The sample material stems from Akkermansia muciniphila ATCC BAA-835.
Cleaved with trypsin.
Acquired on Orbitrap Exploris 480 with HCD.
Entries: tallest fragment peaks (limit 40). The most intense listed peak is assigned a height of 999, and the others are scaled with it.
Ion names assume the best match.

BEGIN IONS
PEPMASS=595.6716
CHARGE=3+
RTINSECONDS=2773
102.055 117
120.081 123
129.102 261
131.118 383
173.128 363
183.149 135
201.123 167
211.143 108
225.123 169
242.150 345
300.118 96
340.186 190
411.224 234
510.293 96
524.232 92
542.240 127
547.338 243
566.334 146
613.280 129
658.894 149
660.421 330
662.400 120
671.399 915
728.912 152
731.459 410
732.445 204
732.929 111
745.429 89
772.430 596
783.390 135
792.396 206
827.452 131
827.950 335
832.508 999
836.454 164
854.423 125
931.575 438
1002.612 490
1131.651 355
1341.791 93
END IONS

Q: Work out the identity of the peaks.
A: {"547.338": "y4", "660.421": "y5 +I", "731.459": "y6 +A", "832.508": "y7 +T", "931.575": "y8 +V", "1002.612": "y9 +A", "1131.651": "y10 +E", "566.334": "y10^2", "1341.791": "y12 +PL", "671.399": "y12^2", "728.912": "y13^2 +D", "772.430": "y14^2 +S", "836.454": "y15^2 +Q", "242.150": "b2 +IQ", "783.390": "b7", "854.423": "b8 +A", "129.102": "y1-H2O", "662.400": "y12-H2O^2", "827.452": "y15-H2O^2", "827.950": "y15-NH3^2", "225.123": "b2-NH3", "524.232": "b5-NH3", "173.128": "int. VT-CO", "183.149": "int. PL-CO", "201.123": "int. VT", "211.143": "int. PL", "300.118": "int. SDP", "340.186": "int. PLE", "411.224": "int. PLEA", "510.293": "int. PLEAV", "102.055": "E immonium"}

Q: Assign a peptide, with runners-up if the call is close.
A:
1. IQSDPLEAVTAIMRLK | 99%

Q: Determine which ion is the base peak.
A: m/z 832.508: y7, the last 7 residues (TAIMRLK), charge 1+.

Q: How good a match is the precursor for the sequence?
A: From the calculated m/z, 595.6695, an error of +3.6 ppm follows.